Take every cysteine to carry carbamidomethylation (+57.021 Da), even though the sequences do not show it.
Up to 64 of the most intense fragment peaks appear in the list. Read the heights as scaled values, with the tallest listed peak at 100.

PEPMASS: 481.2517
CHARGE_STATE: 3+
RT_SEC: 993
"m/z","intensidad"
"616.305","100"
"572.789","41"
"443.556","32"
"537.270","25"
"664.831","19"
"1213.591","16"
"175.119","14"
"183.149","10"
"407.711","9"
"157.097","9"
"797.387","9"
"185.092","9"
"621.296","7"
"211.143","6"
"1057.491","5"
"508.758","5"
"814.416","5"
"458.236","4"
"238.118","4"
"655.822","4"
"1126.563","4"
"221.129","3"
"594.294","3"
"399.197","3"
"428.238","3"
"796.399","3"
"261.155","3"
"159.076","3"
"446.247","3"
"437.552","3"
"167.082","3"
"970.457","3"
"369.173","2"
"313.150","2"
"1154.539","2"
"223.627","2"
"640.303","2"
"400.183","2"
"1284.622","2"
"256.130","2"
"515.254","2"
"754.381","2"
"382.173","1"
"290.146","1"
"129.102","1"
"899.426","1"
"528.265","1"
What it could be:
1) LPSAGTTPGVDRDR (confidence 0.99)
Modified residues: none
Formula: C59H100N20O22
Calculated mass: 1440.7321 Da
Intensity explained: 89%
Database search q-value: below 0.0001
Protein's organism: Sordaria macrospora
Ion assignments: {"y1": 175.119, "y2": 290.146, "y3": 446.247, "y3 2+": 223.627, "y7": 814.416, "y7 2+": 407.711, "y8 2+": 458.236, "y9 2+": 508.758, "y10 2+": 537.270, "y11 2+": 572.789, "y12 2+": 616.305, "y13 2+": 664.831, "y13 3+": 443.556, "b2": 211.143, "y3-H2O": 428.238, "y7-H2O": 796.399, "y7-NH3": 797.387, "y7-NH3 2+": 399.197, "y10-H2O 2+": 528.265, "y11-H2O": 1126.563, "y12-H2O": 1213.591, "y13-H2O 2+": 655.822, "a2": 183.149, "internal GV-CO": 129.102, "internal GV": 157.097, "internal SA": 159.076, "internal PS-H2O": 167.082, "internal PS": 185.092, "internal PSA-H2O": 238.118, "internal PSA": 256.130, "internal PSAG": 313.150, "internal PGVDRD": 640.303}

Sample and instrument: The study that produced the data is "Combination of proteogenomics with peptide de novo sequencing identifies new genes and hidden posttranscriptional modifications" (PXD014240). Derived from Sordaria macrospora. Experimental condition: strain: R19027 (wild type); genotype: wild type; genome: PRJNA391581; material: mycelium; time: 7 days; medium: BMM liquid medium; method: trypsin digestion, pH 8. The peptides come from proteins digested with trypsin.